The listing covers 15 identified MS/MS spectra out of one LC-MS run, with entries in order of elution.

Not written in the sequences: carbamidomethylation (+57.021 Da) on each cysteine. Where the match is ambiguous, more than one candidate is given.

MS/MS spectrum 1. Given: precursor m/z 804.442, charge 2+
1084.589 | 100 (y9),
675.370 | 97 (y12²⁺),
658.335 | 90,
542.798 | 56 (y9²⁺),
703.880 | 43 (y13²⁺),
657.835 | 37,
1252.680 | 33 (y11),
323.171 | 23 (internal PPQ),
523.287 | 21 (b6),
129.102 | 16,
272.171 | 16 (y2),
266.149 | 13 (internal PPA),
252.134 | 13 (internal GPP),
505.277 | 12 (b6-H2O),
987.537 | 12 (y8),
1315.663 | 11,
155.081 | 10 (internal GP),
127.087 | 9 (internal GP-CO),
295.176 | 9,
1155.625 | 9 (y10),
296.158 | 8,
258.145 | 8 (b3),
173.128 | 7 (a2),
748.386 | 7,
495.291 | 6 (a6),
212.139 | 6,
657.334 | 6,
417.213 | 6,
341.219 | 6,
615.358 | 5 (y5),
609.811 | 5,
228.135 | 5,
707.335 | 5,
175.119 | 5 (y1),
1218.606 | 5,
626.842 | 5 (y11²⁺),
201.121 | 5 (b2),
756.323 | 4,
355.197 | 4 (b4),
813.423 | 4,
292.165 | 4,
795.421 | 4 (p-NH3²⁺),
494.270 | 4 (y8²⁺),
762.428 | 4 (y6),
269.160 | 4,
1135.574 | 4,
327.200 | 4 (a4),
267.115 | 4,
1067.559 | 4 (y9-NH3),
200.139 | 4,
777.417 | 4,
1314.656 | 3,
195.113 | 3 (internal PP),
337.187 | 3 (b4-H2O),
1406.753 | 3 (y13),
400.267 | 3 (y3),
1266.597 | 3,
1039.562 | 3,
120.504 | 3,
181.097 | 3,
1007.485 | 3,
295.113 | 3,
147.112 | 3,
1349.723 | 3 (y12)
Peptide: SLGPPAPPQFSQKPR with an M+1 precursor, probability 99%
PTMs: none

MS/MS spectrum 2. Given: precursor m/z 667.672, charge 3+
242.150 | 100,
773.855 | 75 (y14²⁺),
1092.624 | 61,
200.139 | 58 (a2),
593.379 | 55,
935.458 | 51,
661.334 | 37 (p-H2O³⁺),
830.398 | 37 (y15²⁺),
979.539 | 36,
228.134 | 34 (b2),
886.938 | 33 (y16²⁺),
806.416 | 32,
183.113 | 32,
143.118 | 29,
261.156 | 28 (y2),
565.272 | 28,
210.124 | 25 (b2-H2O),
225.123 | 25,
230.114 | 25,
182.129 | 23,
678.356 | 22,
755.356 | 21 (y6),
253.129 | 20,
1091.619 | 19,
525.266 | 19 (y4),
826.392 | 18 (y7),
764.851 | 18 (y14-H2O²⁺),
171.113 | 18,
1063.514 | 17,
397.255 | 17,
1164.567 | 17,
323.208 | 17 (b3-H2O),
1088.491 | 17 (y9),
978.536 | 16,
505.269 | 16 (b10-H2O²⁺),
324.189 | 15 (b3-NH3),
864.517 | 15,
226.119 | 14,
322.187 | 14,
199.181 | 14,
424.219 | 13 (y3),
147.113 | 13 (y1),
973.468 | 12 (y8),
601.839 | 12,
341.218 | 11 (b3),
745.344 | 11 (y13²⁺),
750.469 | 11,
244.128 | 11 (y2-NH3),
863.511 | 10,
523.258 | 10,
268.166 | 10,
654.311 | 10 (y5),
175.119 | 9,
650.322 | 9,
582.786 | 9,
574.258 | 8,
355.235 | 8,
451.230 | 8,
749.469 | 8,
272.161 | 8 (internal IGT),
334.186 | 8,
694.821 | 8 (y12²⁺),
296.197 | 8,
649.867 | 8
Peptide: QVIIGTGDKDFATETYNK with an M+1 precursor, probability 99%
PTMs: none

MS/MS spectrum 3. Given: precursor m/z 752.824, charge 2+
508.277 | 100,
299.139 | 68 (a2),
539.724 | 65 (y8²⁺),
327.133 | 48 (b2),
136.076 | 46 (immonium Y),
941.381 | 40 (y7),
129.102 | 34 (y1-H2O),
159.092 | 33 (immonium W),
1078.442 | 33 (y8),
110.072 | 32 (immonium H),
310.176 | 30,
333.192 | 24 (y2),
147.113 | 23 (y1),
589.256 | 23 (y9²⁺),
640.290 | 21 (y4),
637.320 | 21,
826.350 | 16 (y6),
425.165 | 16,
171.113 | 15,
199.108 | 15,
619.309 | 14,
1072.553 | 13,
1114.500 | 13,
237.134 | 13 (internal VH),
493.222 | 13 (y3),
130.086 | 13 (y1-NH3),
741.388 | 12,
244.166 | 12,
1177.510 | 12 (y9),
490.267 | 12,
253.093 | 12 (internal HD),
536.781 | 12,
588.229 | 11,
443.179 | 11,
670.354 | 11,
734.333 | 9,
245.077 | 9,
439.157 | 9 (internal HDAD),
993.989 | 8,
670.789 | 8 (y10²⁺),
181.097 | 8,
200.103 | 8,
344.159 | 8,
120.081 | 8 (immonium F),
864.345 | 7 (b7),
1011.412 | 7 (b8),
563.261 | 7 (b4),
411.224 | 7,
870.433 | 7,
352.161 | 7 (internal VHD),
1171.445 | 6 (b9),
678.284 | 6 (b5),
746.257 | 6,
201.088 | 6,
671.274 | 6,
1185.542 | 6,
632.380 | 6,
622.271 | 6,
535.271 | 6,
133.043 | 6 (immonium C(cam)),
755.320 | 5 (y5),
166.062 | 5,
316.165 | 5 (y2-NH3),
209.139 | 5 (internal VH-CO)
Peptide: YYVHDADFCWK with an M+1 precursor, probability 99%
PTMs: only the fixed ones

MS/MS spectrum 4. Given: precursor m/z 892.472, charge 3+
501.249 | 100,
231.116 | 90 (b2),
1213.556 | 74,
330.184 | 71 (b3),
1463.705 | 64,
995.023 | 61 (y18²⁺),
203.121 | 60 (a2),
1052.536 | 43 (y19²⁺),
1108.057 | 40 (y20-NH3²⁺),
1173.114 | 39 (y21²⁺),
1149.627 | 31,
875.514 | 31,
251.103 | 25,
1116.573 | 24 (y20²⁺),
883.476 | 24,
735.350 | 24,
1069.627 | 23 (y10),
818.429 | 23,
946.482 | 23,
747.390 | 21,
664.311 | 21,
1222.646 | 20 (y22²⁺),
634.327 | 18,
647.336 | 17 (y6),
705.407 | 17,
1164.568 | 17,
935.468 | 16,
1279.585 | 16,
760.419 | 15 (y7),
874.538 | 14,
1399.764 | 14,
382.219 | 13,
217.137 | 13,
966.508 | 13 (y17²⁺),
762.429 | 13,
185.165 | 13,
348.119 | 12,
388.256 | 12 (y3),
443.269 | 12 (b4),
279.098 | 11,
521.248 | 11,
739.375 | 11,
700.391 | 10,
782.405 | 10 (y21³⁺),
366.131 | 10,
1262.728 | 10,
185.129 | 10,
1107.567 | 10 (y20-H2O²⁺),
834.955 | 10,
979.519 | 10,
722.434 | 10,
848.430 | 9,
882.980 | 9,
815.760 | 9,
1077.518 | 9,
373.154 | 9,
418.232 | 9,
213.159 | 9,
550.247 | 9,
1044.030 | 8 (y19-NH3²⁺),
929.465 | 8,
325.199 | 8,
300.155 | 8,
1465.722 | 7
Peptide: MVVIQDGPNQEHEKPLVISGDLQK with an M+1 precursor, probability 90%
PTMs: none

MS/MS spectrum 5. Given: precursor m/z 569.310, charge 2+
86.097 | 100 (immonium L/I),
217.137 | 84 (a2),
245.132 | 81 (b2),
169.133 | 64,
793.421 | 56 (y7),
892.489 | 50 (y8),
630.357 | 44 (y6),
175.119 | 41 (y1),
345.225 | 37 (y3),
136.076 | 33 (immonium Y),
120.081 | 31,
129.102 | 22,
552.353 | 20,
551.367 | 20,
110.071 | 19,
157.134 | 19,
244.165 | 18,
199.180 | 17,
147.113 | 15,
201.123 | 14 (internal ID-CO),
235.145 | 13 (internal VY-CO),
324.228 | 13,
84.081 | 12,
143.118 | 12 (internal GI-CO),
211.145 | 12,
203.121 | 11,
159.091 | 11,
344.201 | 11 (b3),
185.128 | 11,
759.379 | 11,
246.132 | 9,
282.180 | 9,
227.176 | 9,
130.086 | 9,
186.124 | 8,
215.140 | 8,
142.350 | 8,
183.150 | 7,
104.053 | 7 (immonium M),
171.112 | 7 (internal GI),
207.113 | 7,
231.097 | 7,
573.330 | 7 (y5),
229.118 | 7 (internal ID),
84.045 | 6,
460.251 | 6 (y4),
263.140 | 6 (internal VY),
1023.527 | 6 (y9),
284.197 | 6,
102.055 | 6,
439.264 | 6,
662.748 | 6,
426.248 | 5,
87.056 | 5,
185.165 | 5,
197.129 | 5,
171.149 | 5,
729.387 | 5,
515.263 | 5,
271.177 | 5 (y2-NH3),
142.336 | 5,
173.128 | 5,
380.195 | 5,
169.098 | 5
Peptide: LMVYGIDGIR with an M+1 precursor, probability 99%
PTMs: none

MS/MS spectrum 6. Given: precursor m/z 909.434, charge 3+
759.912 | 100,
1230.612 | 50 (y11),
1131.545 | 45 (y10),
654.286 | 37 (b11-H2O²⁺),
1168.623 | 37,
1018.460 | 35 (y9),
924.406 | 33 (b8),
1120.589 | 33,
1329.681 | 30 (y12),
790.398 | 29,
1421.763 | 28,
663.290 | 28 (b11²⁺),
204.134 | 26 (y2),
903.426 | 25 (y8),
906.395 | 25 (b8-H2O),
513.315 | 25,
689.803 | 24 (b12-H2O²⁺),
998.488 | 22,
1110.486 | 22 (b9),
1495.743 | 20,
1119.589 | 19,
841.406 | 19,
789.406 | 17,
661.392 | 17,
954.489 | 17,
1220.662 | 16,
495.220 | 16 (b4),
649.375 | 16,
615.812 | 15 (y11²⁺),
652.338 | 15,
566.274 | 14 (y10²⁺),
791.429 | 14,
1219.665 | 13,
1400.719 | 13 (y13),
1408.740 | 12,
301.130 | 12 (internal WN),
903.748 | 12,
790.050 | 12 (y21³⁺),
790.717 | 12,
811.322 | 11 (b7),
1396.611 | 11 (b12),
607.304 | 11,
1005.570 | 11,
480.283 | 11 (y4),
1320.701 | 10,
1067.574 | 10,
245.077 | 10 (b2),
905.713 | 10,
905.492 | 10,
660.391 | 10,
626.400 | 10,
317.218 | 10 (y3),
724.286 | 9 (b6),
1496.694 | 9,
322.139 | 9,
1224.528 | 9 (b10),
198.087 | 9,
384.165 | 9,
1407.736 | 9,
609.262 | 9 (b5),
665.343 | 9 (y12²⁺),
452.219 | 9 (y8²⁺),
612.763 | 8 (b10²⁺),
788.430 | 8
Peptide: DEIHNDSIWNTAVVIDNHGDYLGK with an M+1 precursor, probability 99%
PTMs: none

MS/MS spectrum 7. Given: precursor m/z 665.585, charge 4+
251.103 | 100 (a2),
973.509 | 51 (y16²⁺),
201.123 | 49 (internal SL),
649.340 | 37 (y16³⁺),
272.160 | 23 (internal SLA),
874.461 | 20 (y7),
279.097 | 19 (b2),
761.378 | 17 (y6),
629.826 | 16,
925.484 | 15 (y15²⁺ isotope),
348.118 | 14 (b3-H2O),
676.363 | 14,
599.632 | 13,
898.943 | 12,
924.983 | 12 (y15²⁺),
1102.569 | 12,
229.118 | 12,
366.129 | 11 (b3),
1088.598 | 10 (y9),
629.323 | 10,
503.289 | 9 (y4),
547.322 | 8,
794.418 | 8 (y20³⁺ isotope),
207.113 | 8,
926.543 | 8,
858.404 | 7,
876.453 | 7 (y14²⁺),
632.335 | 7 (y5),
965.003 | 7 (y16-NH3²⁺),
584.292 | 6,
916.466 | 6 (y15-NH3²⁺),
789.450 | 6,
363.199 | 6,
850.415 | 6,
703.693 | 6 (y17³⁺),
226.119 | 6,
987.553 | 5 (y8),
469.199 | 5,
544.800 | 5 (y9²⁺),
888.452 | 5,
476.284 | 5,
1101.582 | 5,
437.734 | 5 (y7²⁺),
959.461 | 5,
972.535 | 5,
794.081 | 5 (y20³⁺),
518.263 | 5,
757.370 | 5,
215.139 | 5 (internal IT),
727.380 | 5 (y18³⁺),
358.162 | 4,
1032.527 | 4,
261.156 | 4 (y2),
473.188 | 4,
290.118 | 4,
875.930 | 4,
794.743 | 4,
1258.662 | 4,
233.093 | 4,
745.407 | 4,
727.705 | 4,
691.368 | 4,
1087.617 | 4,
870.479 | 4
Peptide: DYSLAYPPCKDFITILEENKNK with an M+1 precursor, probability 99%
PTMs: only the fixed ones

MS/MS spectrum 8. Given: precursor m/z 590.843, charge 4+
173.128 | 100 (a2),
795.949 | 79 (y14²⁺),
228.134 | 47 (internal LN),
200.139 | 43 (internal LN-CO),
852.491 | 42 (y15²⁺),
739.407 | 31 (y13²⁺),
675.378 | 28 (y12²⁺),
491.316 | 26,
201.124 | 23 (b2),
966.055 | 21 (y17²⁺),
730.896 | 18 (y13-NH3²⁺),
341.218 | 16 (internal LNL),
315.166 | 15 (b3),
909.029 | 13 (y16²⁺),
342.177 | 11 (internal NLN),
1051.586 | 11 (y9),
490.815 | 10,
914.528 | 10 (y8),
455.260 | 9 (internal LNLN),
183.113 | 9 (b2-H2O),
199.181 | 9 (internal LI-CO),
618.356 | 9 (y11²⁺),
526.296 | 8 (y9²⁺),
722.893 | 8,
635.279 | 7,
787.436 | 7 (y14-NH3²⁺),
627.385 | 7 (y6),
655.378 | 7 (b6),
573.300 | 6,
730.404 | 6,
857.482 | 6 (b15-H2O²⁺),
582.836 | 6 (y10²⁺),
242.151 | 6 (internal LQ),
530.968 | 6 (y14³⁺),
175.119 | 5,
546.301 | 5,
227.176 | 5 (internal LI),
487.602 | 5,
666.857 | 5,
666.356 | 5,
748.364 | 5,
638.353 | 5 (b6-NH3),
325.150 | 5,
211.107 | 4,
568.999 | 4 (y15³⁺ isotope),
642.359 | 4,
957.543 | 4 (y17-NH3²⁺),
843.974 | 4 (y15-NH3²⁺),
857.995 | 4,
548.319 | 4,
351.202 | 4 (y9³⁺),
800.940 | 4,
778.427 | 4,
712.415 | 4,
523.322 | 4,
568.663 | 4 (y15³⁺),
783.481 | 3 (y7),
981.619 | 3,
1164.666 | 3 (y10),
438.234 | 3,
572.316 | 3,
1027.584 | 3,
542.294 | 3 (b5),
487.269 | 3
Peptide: SLNLNLILQNALHMRPGVNIK with an M+2 precursor, probability 99%
PTMs: none

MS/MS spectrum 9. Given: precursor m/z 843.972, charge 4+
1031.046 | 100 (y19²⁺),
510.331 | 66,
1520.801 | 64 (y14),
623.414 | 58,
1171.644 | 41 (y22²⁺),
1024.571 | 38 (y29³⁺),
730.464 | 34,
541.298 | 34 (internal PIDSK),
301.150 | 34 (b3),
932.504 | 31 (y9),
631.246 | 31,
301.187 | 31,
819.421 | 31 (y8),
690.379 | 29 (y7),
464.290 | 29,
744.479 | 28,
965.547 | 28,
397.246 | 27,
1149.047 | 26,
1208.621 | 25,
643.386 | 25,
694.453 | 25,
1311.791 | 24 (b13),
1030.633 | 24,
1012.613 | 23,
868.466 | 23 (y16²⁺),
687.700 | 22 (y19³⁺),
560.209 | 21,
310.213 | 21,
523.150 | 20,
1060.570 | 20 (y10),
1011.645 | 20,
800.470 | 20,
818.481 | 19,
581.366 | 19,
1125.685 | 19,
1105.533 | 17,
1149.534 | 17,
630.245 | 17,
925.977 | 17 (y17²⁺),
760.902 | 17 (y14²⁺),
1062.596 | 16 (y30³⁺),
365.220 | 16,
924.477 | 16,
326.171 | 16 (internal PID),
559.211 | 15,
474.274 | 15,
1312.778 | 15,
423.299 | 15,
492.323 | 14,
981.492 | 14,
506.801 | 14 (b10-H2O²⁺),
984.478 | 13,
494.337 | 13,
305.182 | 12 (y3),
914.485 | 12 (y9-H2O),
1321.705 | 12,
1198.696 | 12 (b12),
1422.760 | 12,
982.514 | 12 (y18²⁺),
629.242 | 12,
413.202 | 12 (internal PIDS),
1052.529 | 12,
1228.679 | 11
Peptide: SVNPGVLLHLPAIPIDSKPYSIQLESGLQGTK with an M+1 precursor, probability 90%
PTMs: none

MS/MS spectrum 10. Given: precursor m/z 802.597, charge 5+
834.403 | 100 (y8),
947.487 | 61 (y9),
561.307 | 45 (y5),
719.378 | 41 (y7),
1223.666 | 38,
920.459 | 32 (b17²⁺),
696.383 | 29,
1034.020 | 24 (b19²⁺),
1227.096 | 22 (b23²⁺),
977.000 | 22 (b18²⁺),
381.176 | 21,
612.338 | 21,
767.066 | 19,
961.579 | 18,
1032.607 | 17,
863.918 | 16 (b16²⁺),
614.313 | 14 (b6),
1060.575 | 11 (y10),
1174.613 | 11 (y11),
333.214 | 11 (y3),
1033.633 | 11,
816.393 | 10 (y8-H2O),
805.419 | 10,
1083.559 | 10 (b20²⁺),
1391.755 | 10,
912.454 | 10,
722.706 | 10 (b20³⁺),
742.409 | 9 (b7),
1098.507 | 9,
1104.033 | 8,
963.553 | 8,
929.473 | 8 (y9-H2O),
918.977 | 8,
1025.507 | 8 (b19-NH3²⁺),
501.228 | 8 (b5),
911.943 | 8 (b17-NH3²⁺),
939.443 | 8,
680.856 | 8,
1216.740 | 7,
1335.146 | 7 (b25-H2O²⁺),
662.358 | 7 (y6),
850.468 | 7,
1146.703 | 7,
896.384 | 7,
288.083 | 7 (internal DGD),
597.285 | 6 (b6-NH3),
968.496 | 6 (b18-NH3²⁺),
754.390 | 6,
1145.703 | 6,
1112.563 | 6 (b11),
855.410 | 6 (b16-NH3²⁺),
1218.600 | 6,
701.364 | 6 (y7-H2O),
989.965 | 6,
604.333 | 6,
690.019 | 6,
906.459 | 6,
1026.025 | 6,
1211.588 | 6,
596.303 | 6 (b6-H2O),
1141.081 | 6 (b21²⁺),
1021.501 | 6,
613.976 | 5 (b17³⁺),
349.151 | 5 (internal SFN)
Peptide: TENGVLKPGTDKENDQLLNVDGDFSFNLLDGTPMSVK with an M+1 precursor, probability 99%
PTMs: none

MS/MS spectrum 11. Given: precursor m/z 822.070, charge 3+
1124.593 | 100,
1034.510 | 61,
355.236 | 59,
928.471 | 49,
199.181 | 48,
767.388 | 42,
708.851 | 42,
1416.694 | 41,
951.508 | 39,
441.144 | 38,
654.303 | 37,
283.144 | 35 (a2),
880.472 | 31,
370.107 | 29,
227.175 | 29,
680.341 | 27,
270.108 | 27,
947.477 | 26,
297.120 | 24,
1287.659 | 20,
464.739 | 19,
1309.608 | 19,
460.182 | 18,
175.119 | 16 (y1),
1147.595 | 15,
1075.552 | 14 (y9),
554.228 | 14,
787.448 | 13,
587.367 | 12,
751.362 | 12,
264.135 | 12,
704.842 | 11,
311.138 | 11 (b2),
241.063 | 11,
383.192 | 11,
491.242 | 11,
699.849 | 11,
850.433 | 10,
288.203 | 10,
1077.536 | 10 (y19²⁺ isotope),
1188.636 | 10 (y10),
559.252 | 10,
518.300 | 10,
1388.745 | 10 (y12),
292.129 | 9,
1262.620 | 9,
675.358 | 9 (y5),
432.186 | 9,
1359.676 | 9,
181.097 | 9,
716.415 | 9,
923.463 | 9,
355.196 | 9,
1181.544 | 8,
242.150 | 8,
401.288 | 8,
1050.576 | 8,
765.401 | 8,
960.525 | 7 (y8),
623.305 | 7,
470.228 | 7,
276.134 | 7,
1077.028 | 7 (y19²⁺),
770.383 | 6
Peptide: FYSEAENYASLLDATLHTVYR with an M+1 precursor, probability 85%
PTMs: none

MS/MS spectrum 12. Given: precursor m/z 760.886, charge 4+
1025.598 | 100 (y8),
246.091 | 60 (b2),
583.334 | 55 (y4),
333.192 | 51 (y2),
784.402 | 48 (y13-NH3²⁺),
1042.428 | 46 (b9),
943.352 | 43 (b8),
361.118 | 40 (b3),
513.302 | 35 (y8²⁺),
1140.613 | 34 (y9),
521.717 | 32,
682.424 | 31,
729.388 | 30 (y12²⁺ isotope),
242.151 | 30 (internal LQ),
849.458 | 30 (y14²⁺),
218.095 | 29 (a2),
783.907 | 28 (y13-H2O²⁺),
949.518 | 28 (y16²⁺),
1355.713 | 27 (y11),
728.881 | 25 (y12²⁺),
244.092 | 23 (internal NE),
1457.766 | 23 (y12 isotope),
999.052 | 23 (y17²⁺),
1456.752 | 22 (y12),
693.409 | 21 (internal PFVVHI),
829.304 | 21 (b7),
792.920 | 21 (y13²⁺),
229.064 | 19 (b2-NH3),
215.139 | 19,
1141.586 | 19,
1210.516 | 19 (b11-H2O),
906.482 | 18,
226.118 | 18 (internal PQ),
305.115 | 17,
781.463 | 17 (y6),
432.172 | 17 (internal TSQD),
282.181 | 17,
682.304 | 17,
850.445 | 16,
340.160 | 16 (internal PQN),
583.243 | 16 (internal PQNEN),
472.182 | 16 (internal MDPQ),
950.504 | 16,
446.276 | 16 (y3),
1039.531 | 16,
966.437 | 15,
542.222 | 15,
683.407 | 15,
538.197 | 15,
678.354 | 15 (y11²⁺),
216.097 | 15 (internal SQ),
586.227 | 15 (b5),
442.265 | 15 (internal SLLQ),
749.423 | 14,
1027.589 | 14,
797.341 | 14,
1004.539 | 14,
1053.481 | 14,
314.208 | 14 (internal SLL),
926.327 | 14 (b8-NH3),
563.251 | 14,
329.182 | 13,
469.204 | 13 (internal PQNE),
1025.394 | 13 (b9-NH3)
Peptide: NMDPQNENVVSLLQTSQDPFVVHIWK with an M+2 precursor, probability 99%
PTMs: none

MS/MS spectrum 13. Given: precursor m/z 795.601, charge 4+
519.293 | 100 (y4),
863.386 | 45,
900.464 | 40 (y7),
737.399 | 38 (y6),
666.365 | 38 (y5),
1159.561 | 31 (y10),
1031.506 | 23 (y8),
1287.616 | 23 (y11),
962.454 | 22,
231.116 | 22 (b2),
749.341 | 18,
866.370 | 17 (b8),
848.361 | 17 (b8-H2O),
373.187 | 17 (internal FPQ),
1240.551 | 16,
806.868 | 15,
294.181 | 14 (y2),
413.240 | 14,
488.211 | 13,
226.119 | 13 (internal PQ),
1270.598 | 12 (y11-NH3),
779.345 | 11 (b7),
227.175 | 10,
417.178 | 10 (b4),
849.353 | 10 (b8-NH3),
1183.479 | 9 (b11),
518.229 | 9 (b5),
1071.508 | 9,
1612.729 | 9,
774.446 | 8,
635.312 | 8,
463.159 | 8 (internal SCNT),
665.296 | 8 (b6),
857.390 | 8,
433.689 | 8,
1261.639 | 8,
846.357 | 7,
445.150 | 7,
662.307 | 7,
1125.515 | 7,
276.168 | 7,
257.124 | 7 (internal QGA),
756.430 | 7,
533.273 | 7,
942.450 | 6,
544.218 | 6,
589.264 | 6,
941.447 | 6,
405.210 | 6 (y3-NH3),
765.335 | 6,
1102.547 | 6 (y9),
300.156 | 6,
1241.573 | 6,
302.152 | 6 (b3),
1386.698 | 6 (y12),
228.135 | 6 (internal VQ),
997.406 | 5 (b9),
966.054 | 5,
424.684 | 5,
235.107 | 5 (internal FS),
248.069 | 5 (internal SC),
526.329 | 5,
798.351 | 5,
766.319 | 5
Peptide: MVADTFNSMEGFSCNTVQGAMYAFPQFK with an M+1 precursor, probability 98%
PTMs: only the fixed ones

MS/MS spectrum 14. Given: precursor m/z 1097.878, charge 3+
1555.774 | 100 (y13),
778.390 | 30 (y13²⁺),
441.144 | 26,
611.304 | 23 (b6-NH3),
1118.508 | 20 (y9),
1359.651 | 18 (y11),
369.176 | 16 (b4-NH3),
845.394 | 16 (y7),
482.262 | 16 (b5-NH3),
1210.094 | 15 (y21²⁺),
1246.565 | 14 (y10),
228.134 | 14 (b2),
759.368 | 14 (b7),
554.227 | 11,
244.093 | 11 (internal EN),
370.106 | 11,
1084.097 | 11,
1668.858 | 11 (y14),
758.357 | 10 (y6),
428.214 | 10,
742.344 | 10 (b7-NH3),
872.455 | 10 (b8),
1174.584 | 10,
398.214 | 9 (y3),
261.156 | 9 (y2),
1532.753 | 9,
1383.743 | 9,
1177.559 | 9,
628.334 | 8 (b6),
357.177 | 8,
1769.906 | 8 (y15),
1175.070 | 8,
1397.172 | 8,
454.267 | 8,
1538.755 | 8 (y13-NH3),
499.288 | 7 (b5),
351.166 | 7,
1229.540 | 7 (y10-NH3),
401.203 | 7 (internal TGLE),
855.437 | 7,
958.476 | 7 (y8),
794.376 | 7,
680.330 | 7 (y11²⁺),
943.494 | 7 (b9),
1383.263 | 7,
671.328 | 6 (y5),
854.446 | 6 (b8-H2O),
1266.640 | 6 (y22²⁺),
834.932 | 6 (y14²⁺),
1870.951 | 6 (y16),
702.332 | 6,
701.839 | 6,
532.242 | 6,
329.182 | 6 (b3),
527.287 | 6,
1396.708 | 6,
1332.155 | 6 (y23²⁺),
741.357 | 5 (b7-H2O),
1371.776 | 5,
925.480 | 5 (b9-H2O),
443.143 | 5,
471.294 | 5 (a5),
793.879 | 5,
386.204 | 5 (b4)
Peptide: QVTGLEMIASENFTTLPVLQCLSSCLHNK with an M+1 precursor, probability 99%
PTMs: only the fixed ones

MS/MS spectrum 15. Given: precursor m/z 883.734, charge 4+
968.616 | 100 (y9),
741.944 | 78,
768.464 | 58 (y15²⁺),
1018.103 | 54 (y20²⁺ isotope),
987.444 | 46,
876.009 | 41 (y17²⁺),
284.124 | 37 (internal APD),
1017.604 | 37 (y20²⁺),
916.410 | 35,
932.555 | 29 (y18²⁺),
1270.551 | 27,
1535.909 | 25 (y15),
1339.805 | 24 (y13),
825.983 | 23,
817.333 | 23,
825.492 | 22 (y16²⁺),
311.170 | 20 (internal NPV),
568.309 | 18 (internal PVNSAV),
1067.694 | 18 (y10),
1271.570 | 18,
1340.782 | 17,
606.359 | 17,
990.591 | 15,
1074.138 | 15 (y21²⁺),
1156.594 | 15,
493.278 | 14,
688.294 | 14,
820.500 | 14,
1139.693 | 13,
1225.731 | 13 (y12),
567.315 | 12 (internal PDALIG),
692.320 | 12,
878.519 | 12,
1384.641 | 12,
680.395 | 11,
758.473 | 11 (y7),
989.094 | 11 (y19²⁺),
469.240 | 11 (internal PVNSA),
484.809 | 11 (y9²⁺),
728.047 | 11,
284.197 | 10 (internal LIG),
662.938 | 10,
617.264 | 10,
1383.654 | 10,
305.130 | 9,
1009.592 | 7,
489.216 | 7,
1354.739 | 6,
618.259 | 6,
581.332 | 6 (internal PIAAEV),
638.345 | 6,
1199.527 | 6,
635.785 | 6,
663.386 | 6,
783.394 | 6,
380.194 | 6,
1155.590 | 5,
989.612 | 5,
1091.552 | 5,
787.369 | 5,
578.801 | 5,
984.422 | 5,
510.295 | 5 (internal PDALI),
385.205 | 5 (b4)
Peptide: ALAECAAEVAPDALIGIITNPVNSAVPIAAEVLKK with an M+3 precursor, probability 90%
PTMs: only the fixed ones

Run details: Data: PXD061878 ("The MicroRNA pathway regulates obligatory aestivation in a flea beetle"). Derived from Psylliodes chrysocephalus. The proteins had been digested by trypsin. Instrument: Q Exactive (fragmentation by HCD).